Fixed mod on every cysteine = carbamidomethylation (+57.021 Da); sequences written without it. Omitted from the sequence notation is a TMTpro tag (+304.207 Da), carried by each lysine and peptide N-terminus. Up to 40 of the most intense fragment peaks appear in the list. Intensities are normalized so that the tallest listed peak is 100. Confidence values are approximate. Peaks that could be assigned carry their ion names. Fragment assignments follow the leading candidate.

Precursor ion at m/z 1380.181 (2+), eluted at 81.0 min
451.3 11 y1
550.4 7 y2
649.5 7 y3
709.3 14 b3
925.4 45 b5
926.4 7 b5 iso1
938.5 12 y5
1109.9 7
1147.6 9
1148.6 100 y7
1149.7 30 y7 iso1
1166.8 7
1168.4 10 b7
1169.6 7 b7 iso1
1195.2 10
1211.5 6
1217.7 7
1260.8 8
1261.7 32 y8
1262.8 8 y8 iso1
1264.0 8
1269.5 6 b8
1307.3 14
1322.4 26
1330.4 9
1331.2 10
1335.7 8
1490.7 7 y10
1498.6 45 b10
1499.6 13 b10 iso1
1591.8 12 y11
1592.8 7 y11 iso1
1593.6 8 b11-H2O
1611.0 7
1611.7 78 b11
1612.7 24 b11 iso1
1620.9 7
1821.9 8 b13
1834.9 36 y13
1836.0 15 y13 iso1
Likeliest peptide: ECDTDGWTNDIPICEVVK
Reliability: secure
Close rivals: none in contention
Modifications: only the fixed ones
Chemical formula: C106[13C]14H189N25[15N]4O40S2
Share of listed intensity explained: 79%
Bond coverage: 10 of 17
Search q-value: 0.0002
Source protein: Complement factor H (CFH, P08603)
Protein positions: 128-145
Protein's organism: Homo sapiens
Measured neutral mass: 2758.347 Da
Order not fixed by the main ion series: E1-D3, T4-D5, G6-W7, N9-D10, P12-I13, C14-E15

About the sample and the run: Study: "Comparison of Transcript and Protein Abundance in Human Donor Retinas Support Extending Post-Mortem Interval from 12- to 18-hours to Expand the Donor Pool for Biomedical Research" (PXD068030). Taxon: Homo sapiens. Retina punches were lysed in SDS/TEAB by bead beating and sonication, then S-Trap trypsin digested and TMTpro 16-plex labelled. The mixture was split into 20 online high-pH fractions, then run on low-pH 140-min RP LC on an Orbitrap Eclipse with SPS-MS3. The sample: material: retina (macular punch inferior to fovea); mixed in multiplex: post-mortem interval 12 h and 18 h, 7 donors; fraction: high pH fraction 21% acetonitrile. The protease here was trypsin. For these measurements the instrument was Orbitrap Eclipse and fragmentation was done by CID. Fragment m/z values are accurate only to about 0.5.